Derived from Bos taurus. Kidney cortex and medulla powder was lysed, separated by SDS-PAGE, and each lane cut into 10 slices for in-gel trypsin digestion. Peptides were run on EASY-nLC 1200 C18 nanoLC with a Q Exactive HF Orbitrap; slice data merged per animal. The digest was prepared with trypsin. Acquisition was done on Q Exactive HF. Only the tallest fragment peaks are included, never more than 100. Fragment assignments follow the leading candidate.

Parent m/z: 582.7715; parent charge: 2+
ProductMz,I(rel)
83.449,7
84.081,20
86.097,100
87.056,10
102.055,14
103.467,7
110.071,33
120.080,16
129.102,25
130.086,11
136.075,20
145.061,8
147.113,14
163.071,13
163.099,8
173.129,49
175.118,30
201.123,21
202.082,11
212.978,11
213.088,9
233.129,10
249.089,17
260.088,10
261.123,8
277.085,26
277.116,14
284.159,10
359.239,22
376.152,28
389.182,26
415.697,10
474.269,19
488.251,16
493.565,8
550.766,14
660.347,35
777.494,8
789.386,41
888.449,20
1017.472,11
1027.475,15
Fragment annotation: 175.118 is y1 +R, 359.239 is y3 +AL, 474.269 is y4 +D, 660.347 is y5 +W, 789.386 is y6 +E, 888.449 is y7 +V, 277.085 is b2 +M[Oxidation]E, 376.152 is b3 +V, 213.088 is b2-CH4SO, 249.089 is a2, 86.097 is immonium L/I, 102.055 is immonium E
Putative IDs: {"M[Oxidation]EVEWDALR": "very high"}
Elemental formula: C50H77N13O17S | Monoisotopic mass: 1163.5281 Da | Precursor mass error: +0.3 ppm | Backbone bonds with an ion: 6 of 8 | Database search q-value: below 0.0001 | Residues whose order the peaks leave open: M1-E2, A7-L8